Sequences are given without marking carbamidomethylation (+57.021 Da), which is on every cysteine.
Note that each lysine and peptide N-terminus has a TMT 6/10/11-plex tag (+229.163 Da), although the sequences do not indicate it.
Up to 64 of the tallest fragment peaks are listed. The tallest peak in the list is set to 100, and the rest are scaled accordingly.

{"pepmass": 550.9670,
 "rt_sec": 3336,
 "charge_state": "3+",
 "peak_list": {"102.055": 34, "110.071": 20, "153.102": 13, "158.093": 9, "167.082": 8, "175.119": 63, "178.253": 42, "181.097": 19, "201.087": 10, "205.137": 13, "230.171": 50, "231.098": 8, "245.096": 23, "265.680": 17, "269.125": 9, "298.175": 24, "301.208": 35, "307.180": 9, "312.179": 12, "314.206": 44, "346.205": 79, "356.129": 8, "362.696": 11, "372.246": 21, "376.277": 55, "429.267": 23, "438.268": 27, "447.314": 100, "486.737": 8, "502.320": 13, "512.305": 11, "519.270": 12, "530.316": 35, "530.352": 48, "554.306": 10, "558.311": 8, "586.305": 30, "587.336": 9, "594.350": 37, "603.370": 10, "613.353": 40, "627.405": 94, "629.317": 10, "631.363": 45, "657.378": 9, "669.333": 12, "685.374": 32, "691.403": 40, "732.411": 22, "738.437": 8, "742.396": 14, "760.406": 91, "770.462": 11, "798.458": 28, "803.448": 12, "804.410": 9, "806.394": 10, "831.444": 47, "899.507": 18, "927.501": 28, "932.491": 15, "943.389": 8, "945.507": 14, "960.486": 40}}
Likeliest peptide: AAGTTEAEPM(+15.99)AK (confident)
Backbone bonds with an ion: 11 of 11
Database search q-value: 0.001
Neutral mass: 1649.879 Da
Annotated peaks: y1 376.277; y2 447.314; y3 594.350; y4 691.403; y4^2 346.205; b1 301.208; b2 372.246; b3 429.267; b4 530.316; b5 631.363; b6 760.406; b7 831.444; b8 960.486; y3-CH4SO 530.352; y4-CH4SO 627.405; y4-CH4SO^2 314.206; b4-H2O 512.305; b5-H2O 613.353; b6-H2O 742.396; a4 502.320; a5 603.370; a6 732.411; a7 803.448; a8 932.491; int. EA 201.087; int. TE 231.098; int. PM(+15.99) 245.096; imm(E) 102.055; cleaved tag 230.171

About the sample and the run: Taxonomy: Desulfitobacterium hafniense DCB-2. Sample conditions: strain: DCB-2; material: cells; extract: OFF-Gel peptide fraction; fraction: 02. The digestion used trypsin. Instrument used: Orbitrap Fusion Lumos. Fragmentation used: HCD.